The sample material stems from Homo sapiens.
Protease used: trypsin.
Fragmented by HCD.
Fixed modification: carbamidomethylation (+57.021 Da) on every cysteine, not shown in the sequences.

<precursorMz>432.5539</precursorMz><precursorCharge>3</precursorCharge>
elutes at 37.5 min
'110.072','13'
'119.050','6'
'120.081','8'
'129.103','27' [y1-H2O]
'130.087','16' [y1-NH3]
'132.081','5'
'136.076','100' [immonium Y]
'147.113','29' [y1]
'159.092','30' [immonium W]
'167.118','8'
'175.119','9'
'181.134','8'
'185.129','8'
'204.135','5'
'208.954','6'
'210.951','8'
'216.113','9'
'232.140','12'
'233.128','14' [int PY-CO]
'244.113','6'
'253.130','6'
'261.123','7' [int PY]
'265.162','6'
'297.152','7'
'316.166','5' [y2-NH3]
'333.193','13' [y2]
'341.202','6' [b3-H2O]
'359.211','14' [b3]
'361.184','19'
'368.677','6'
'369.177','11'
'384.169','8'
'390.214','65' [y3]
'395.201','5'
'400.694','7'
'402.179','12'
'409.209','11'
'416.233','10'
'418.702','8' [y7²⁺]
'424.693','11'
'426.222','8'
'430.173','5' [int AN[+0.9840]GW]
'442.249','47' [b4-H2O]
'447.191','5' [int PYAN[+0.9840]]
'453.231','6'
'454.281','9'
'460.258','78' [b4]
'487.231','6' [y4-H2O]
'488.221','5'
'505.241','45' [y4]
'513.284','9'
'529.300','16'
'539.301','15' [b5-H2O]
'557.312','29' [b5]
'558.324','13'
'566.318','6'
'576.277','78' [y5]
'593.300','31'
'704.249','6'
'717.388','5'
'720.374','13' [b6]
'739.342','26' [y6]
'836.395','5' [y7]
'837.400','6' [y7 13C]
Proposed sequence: KMVTPYAN[+0.9840]GWK (0.99)
Mods: deamidation on N8 | Formula: C60H90N14O16S | Monoisotopic mass: 1294.6380 Da | Error: +1.4 ppm | Bonds covered: 8 of 10 | From protein: RNA binding protein fox-1 homolog 2 (RBFOX2, O43251) | Neutral mass: 1294.640 Da | Residues the ladder does not order: K1-V3